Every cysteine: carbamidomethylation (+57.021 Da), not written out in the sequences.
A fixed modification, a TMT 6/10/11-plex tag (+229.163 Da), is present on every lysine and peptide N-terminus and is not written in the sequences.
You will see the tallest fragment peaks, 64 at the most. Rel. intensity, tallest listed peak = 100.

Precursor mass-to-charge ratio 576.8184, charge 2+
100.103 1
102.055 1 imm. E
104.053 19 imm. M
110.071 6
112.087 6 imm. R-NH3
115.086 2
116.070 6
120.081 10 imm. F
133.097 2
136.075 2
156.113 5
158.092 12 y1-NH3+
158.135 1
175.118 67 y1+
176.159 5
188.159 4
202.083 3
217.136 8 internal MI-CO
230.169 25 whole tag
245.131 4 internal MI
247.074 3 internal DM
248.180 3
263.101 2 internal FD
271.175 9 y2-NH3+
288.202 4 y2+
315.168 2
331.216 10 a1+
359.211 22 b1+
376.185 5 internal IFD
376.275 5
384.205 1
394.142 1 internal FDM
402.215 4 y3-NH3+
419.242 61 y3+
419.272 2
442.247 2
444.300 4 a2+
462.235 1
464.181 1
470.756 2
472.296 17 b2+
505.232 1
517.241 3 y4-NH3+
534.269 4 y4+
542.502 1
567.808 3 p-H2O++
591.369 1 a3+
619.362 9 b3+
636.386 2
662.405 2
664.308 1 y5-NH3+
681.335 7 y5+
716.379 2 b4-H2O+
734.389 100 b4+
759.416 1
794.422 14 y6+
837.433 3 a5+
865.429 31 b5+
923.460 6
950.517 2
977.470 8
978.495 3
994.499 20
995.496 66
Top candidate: EIFDMIR
Certainty: 0.99
Lower-ranked matches: none
Molecular formula: C49[13C]4H86N11[15N]O14S
Precursor mass error: +0.9 ppm
Bond coverage: 6 of 6
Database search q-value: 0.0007
From protein: MIP18 family-like domain-containing protein (NEMVEDRAFT_v1g180659, A7RPY9)
Species: Nematostella vectensis

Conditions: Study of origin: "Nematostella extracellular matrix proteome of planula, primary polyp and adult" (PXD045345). The sample under study is from Nematostella vectensis. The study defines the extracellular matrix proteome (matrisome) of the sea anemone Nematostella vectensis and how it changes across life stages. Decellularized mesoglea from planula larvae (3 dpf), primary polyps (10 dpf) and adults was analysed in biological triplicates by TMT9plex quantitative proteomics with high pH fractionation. Mesoglea decellularized with N-lauryl-sarcosinate and water washes; proteins solubilized in 1 M DTT at 90 °C, TCA precipitated, SP3 trypsin digestion, TMT10plex labelling pooled as TMT9plex, offline high pH RP fractionation, LC-MS/MS on Q Exactive. Sample details: material: decellularized mesoglea (extracellular matrix). Cleavage enzyme: trypsin. Analysis was carried out on Q Exactive.